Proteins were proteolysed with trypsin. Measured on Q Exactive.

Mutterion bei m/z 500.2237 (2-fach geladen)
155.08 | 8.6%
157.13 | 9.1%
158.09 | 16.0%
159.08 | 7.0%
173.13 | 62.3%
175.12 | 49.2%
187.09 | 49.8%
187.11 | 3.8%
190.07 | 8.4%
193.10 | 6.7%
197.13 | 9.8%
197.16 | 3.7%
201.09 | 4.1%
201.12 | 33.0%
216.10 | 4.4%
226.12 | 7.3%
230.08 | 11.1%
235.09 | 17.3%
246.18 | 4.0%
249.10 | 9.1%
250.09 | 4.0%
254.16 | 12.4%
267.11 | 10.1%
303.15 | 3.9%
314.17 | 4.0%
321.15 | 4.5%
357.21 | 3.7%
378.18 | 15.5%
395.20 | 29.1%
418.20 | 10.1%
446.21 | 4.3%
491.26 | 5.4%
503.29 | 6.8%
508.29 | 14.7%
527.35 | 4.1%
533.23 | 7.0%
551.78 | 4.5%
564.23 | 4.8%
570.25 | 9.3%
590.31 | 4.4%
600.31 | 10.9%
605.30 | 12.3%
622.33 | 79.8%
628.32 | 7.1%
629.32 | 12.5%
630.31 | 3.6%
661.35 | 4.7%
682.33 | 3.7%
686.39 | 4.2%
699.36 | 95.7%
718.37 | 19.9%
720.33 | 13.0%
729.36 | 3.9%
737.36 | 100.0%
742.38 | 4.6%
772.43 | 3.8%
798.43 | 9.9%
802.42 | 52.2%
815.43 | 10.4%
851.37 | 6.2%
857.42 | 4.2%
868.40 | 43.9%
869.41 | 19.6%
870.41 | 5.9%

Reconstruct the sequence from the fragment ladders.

A neutral mass of 998.433 Da follows from the precursor at m/z 500.2237 with charge 2+.

The y series goes from the C-terminus, and its starting value is water plus a proton (19.018):
y1 175.12: +156.10 = R
y3 395.20: +220.08 = a gap that fits G + Y (order open)
y4 508.29: +113.09 = L/I
y5 622.33: +114.04 = N
y6 737.36: +115.03 = D
y7 868.40: +131.04 = M
Spacing between the final y ion and MH+: 131.04 = M

Reading, N- to C-terminus: MMDNL[gap 220.08]R (unresolved stretches are given as masses). I and L are not distinguished.

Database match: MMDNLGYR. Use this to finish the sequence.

220.08 = GY (calculated 220.085)
Its calculated mass is 998.431 Da, and the precursor gives 998.433.

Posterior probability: 99%
Matched peaks: 158.09 y1-NH3, 175.12 y1, 235.09 a2, 321.15 y2-NH3, 378.18 y3-NH3, 395.20 y3, 491.26 y4-NH3, 508.29 y4, 605.30 y5-NH3, 622.33 y5, 720.33 y6-NH3, 737.36 y6, 851.37 y7-NH3, 868.40 y7